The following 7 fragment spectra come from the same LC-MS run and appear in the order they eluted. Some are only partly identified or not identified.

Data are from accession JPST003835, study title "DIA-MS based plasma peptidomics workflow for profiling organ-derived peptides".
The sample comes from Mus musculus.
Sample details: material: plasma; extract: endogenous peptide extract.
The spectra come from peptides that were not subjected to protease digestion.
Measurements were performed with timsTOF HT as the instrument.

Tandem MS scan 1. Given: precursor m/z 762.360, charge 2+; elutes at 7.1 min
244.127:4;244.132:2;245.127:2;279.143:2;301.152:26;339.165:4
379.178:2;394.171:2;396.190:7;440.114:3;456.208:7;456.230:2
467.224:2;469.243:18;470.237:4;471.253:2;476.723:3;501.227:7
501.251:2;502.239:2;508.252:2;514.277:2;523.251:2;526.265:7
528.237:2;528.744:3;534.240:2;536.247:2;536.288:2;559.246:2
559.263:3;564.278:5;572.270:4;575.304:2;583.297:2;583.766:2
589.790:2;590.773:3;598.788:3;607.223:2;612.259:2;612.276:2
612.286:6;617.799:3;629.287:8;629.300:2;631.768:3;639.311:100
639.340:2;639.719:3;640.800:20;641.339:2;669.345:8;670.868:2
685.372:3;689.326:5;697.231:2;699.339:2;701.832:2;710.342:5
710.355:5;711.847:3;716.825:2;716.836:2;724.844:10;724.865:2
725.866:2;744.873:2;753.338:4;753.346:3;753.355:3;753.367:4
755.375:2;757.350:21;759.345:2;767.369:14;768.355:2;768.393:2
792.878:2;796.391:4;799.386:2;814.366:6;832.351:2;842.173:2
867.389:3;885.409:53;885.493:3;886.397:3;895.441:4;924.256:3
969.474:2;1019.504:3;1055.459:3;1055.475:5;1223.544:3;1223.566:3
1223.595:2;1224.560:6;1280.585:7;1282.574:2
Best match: KGDRGENGSPGAPGAPG - 75%; KGDRGENGSPGAPGPAG - 20%
The peaks leave doubt about the order of one residue pair.
Peak identities, taking the likeliest candidate: 244.13 [y(3)], 301.15 [b(3)], 469.24 [y(6)], 514.28 [b(5)], 526.27 [y(7)], 528.24 [b(11)^2], 612.29 [b(13)^2], 640.80 [b(14)^2], 710.34 [y(9)], 724.84 [b(16)^2], 753.36 [prec-H2O^2], 757.35 [b(7)], 767.37 [y(10)], 814.37 [b(8)], 1055.48 [b(11)], 1223.57 [b(13)], 1280.59 [b(14)]

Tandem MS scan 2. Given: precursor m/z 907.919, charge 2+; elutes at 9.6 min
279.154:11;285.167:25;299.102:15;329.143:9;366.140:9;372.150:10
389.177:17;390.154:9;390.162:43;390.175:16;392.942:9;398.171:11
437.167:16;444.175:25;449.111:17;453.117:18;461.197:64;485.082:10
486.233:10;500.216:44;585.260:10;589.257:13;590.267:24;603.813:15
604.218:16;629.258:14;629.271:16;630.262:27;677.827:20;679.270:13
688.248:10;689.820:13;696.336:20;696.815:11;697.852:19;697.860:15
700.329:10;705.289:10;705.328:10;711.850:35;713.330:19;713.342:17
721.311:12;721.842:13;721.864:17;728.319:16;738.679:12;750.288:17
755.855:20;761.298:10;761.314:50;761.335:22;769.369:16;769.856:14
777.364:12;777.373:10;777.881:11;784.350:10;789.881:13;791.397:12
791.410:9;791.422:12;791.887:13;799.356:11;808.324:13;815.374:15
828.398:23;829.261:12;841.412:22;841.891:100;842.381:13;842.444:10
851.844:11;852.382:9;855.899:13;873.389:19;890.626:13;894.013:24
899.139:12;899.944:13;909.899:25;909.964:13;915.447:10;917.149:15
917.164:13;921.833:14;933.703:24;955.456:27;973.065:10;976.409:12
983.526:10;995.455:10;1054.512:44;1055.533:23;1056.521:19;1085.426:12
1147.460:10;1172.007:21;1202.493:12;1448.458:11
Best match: ANEREIQNVGDQAQEN - 99%
PTMs: none | Protein match: Polymeric immunoglobulin receptor (Pigr, O70570)
Peak identities: 329.14 [internal AQE], 372.15 [y(3)-H2O], 390.16 [y(3)], 444.18 [y(4)-NH3], 461.20 [y(4)], 589.26 [y(5)], 677.83 [b(12)^2], 696.34 [b(6)-NH3], 713.34 [b(13)^2], 761.31 [y(7)], 777.37 [b(14)^2], 777.88 [b(14)^2 13C], 815.37 [y(14)^2], 841.41 [b(7)], 841.89 [b(15)^2], 955.46 [b(8)], 1054.51 [b(9)]

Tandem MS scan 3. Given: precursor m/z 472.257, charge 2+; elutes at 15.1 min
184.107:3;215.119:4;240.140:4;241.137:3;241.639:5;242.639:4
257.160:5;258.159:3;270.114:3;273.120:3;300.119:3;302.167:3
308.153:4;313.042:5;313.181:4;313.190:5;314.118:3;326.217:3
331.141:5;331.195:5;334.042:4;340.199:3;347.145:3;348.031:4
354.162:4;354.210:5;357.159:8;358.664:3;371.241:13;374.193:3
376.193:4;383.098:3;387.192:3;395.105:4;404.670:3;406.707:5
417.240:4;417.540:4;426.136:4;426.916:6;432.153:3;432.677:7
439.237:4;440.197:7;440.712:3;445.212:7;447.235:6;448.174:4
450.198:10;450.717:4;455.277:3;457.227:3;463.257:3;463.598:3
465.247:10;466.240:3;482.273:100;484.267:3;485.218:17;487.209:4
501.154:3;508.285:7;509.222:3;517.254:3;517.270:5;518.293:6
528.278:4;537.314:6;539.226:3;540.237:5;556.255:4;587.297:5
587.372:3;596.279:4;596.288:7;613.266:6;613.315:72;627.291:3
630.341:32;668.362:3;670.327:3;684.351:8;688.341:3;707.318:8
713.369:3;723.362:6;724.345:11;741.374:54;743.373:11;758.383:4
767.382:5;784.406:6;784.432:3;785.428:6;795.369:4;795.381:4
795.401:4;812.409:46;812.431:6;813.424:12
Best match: KGAPQMQAL - 99%
PTMs: none | Protein match: Sodium-dependent glucose transporter 1A (Mfsd4b1, Q8VCV9)
Peak identities: 241.64 [b(5)^2], 257.16 [b(3)], 326.22 [a(4)], 331.14 [internal MQA], 331.20 [y(3)], 354.21 [b(4)], 357.16 [internal PQM], 406.71 [b(8)^2], 445.21 [y(4)-NH3], 463.26 [prec-H2O^2], 465.25 [b(5)-NH3], 482.27 [b(5)], 485.22 [internal PQMQ], 556.26 [internal PQMQA], 596.29 [b(6)-NH3], 613.32 [b(6)], 670.33 [y(6)-NH3], 723.36 [b(7)-H2O], 724.35 [b(7)-NH3], 741.37 [b(7)], 758.38 [y(7)], 784.41 [a(8)], 795.38 [b(8)-NH3], 812.41 [b(8)]

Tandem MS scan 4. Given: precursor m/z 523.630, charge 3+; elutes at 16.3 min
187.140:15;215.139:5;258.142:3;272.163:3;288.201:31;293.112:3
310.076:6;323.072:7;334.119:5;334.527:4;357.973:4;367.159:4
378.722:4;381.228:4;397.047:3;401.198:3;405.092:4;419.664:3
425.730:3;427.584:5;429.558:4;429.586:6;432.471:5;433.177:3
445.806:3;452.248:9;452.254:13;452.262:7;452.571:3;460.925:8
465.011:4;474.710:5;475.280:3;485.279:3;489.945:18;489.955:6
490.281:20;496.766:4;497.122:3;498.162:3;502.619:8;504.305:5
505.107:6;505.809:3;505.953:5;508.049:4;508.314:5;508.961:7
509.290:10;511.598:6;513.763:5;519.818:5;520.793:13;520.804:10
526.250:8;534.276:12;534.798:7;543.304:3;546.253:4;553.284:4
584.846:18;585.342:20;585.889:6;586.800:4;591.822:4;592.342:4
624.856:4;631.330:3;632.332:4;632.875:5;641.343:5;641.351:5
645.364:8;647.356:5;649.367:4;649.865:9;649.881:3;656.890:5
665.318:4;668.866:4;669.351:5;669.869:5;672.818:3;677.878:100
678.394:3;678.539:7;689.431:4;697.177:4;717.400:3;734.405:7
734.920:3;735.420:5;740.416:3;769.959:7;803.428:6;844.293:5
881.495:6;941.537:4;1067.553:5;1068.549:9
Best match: TLGEKARPALEDLR - 99%
PTMs: none | Protein match: Apolipoprotein A-I (Apoa1, Q00623)
Peak identities: 215.14 [b(2)], 272.16 [b(3)], 288.20 [y(2)], 378.72 [b(7)^2], 401.20 [b(4)], 452.25 [y(12)^3], 485.28 [y(8)^2], 489.95 [y(13)^3], 490.28 [y(13)^3 13C], 520.79 [y(9)^2], 526.25 [internal PALED], 584.85 [y(10)^2], 632.33 [b(12)-H2O^2], 641.34 [b(12)^2], 645.36 [y(5)], 649.37 [y(11)^2], 668.87 [y(12)-H2O^2], 669.35 [y(12)-NH3^2], 677.88 [y(12)^2], 734.41 [y(13)^2]

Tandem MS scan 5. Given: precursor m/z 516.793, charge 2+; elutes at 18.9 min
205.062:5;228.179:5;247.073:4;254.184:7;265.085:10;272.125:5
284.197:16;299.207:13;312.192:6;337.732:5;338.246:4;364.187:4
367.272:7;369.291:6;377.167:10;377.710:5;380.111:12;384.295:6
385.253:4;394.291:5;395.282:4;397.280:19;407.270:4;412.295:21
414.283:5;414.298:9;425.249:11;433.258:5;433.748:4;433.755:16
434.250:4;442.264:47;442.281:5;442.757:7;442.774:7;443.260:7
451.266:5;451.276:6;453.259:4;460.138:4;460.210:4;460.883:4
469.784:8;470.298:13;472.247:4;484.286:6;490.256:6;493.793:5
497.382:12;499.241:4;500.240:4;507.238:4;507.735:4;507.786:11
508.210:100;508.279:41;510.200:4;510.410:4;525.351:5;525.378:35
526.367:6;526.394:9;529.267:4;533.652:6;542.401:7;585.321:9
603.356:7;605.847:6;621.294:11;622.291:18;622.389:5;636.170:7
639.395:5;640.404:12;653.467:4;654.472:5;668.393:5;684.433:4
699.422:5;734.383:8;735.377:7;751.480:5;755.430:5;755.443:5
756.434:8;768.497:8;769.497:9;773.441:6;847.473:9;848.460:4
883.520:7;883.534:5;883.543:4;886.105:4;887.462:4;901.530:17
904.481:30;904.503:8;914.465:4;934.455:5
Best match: KGLLIKDDM - 99%
PTMs: none | Protein match: Spermatid perinuclear RNA-binding protein (Strbp, Q91WM1)
Peak identities: 247.07 [y(2)-H2O], 254.18 [b(5)-H2O^2], 265.09 [y(2)], 284.20 [internal GLL], 299.21 [b(3)], 380.11 [y(3)], 384.30 [a(4)], 397.28 [internal GLLI], 412.30 [b(4)], 433.26 [b(8)-H2O^2], 433.76 [b(8)-NH3^2], 442.26 [b(8)^2], 470.30 [internal LIKD], 497.38 [a(5)], 507.79 [prec-H2O^2], 508.21 [y(4)], 508.28 [prec-NH3^2], 525.38 [b(5)], 621.29 [y(5)], 653.47 [b(6)], 734.38 [y(6)], 751.48 [b(7)-NH3], 768.50 [b(7)], 847.47 [y(7)], 883.52 [b(8)], 887.46 [y(8)-NH3], 904.48 [y(8)]

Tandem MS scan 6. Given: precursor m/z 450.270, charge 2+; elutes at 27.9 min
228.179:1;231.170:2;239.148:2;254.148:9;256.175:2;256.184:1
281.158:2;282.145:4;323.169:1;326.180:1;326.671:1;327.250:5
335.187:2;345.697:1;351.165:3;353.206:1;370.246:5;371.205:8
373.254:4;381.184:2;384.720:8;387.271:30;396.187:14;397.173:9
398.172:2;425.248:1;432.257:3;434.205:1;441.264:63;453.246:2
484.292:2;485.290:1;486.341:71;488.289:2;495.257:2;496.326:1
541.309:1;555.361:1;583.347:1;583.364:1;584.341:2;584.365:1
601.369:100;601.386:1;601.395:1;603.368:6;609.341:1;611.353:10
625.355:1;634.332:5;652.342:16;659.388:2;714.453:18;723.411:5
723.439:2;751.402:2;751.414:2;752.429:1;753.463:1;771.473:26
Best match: QGIDVRVL - 99%
PTMs: none | Protein match: Mth938 domain-containing protein (Aamdc, Q8R0P4)
Peak identities: 231.17 [y(2)], 256.18 [internal VR], 281.16 [b(3)-H2O], 282.15 [b(3)-NH3], 326.18 [b(6)-H2O^2], 326.67 [b(6)-NH3^2], 335.19 [b(6)^2], 370.25 [y(3)-NH3], 371.21 [internal DVR], 384.72 [b(7)^2], 387.27 [y(3)], 396.19 [b(4)-H2O], 397.17 [b(4)-NH3], 441.26 [prec-H2O^2], 486.34 [y(4)], 495.26 [b(5)-H2O], 583.36 [y(5)-H2O], 584.34 [y(5)-NH3], 601.37 [y(5)], 652.34 [b(6)-NH3], 714.45 [y(6)], 751.41 [b(7)-NH3], 753.46 [y(7)-H2O], 771.47 [y(7)]

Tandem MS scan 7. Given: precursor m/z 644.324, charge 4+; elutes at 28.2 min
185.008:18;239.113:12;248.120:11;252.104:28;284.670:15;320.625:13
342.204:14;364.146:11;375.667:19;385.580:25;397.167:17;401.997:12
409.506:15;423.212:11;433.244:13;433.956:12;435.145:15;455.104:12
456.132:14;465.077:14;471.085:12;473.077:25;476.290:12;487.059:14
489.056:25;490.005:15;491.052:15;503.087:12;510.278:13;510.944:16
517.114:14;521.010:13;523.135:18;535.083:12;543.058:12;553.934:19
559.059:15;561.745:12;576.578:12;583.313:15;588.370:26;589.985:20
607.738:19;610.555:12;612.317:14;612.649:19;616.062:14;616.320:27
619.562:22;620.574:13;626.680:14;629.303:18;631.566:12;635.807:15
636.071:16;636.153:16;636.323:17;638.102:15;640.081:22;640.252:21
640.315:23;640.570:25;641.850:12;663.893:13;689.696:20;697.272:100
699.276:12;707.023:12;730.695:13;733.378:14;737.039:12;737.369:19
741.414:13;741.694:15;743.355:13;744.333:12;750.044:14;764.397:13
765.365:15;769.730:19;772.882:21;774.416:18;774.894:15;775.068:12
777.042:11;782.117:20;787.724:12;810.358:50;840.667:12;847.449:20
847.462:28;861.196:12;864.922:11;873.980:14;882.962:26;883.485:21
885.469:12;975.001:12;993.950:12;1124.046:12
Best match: NHQMEGLAFQMKKNAEELQTKV - 90%
PTMs: none | Protein match: Apolipoprotein A-IV (Apoa4, P06728)
Peak identities: 252.10 [b(2)], 320.63 [b(5)^2], 397.17 [b(7)-NH3^2], 588.37 [y(5)], 626.68 [y(16)^3], 640.08 [prec-NH3^4], 640.25 [b(5)], 697.27 [b(6)], 743.36 [b(19)^3], 775.07 [y(20)^3], 777.04 [b(20)^3], 810.36 [b(7)], 847.45 [y(14)^2], 864.92 [b(15)^2], 873.98 [y(15)-H2O^2], 882.96 [y(15)^2], 993.95 [b(17)^2]